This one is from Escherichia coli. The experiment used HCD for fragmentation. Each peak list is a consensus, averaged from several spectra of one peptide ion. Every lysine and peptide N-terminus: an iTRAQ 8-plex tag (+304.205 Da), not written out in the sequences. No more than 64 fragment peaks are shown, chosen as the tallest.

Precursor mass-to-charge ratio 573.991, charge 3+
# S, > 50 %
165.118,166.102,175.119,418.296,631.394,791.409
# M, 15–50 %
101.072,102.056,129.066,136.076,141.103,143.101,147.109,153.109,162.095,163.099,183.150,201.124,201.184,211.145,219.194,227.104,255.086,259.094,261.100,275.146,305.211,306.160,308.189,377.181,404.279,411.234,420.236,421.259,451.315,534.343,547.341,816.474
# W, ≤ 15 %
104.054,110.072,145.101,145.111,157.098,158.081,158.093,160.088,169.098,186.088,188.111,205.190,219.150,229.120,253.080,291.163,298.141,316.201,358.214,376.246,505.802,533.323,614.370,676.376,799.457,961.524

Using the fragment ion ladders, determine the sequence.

The precursor sits at m/z 573.991 with charge 3+, so the neutral mass is 1718.951 Da.

From a start of water plus a proton (19.018), the y ions read from the C-terminal end:
y1 175.119: +156.101 = R
y3 421.259: +246.140 = a gap that fits F + V (order open)
y4 534.343: +113.084 = L/I
y5 631.394: +97.051 = P
y7 816.474: +185.080 = a gap that fits A + N, or G + Q (order open)
Step from the last y ion to MH+: 903.48 = a gap of unknown composition

Beginning at a proton (1.007), read the b ions from the N-terminus:
b1 418.296: +417.289 = L/I with the terminal +304.21
b2 547.341: +129.045 = E
b3 676.376: +129.035 = E
b4 791.409: +115.033 = D
b6 961.524: +170.115 = a gap that fits A + V, or G + L/I (order open)

The complement of y 816.474 lies 113.08 from b 791.409: L/I
The complement of y 816.474 lies 57.03 from b 961.524: G
The complement of y 631.394 lies 128.05 from b 961.524: Q

These steps get as far as LEEDLGQPL{246.140}R, leaving the gaps open. Leu and Ile weigh the same, so both are written L.

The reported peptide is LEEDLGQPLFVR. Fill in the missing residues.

- FV: calculated 246.137, observed 246.140
Its calculated mass is 1718.951 Da, and the precursor gives 1718.951.

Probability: 0.99
Identified fragments: 631.394 (y5) | 791.409 (b4) | 418.296 (b1) | 175.119 (y1) | 102.056 (imm E) | 816.474 (y7) | 547.341 (b2) | 421.259 (y3) | 305.211 (whole tag) | 101.072 (imm Q) | 534.343 (y4) | 676.376 (b3) | 358.214 (int PLF) | 316.201 (y5²⁺) | 961.524 (b6) | 799.457 (y7-NH3) | 158.093 (y1-NH3) | 614.370 (y5-NH3)